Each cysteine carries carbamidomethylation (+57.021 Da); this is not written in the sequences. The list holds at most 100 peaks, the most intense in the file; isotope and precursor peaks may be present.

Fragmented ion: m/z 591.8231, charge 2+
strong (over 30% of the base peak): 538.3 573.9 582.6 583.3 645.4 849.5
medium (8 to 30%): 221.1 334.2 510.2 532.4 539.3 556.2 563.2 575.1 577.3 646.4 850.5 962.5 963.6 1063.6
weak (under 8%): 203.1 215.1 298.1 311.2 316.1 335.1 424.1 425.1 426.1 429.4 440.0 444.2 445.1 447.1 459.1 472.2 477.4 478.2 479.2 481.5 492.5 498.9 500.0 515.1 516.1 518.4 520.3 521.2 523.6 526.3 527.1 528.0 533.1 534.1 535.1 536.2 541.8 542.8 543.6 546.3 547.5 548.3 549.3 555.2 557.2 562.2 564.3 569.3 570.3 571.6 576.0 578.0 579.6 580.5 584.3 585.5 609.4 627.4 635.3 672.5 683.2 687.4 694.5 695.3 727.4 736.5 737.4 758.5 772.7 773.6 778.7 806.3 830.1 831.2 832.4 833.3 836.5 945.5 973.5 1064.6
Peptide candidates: {"YFNLPTILTT": "near certain"}
PTMs: none; Precursor error: -1.3 ppm; Intensity explained: 44%; Cleavages seen: 8 of 9; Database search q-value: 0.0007; Protein: Probable hydrolase YcaC (ycaC, P21367); Position in protein: 49-58; Precursor neutral mass: 1181.632 Da; Termini: one end was not made by the enzyme; Residues whose order the peaks leave open: Y1-F2
Assignments: 645.4 y6, 538.3 b4, 582.6 parent-18^2, 849.5 b7, 962.5 b8, 539.3 b4 isotope, 646.4 y6 isotope, 334.2 y3, 963.6 b8 isotope, 850.5 b7 isotope, 1063.6 b9, 221.1 y2, 510.2 a4, 520.3 b4-18, 425.1 b3, 1064.6 b9 isotope, 736.5 b6, 635.3 b5, 945.5 b8-17, 627.4 y6-18, 311.2 b2, 203.1 y2-18, 758.5 y7

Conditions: Species: Escherichia coli. Experimental condition: method: C18 nanoLC, Orbitrap Fusion Lumos, positive mode, DDA CID. Digestion enzyme: trypsin. The technique used to fragment the peptides was CID. Fragment masses are of low resolution, good to about 0.5 m/z.